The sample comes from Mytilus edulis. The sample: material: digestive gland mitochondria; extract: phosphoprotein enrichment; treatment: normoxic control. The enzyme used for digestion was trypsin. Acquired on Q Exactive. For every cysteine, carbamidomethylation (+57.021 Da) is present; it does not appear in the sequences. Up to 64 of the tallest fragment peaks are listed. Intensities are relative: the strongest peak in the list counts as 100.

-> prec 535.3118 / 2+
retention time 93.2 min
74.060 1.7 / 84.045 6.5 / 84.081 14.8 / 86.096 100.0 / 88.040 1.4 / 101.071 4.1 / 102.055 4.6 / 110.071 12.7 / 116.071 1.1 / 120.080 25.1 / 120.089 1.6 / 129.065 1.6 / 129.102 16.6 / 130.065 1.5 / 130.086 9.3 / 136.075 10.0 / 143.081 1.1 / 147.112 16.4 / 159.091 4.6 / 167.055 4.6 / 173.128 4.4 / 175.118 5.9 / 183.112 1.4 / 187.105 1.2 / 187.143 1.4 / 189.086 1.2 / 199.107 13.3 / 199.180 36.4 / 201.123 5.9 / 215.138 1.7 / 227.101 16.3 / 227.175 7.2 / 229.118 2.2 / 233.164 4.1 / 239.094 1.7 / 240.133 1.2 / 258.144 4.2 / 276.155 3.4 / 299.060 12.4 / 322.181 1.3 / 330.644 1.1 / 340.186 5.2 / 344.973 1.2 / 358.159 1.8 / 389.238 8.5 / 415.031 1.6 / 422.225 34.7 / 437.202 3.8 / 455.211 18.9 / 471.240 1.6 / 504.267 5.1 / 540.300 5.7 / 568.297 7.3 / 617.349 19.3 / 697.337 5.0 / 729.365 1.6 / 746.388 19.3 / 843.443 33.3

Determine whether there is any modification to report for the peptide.
No modification to report.

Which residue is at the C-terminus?
K, lysine.

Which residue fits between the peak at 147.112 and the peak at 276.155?
Delta = 129.043; match: glutamate (E) (residue mass 129.043).

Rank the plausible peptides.
LLPELDLEK
Chance of being right: 99%

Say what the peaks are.
147.112 is y1, 276.155 is y2, 389.238 is y3, 504.267 is y4, 617.349 is y5, 746.388 is y6, 843.443 is y7, 422.225 is y7++, 227.175 is b2, 129.102 is y1-H2O, 130.086 is y1-NH3, 258.144 is y2-H2O, 729.365 is y6-NH3, 199.180 is a2, 199.107 is int PE-CO, 201.123 is int LD-CO, 227.101 is int PE, 229.118 is int LD, 340.186 is int LPE, 358.159 is int ELD, 455.211 is int PELD, 471.240 is int ELDL, 568.297 is int PELDL, 697.337 is int PELDLE, 84.045 is immonium E-H2O, 84.081 is immonium K-NH3, 86.096 is immonium L/I, 88.040 is immonium D, 102.055 is immonium E

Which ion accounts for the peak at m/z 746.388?
m/z 746.388 corresponds to y6, i.e. the last 6 residues (ELDLEK), charge 1+.

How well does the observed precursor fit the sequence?
Expected m/z 535.3106; deviation +2.2 ppm.

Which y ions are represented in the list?
y1, y2, y3, y4, y5, y6 and y7.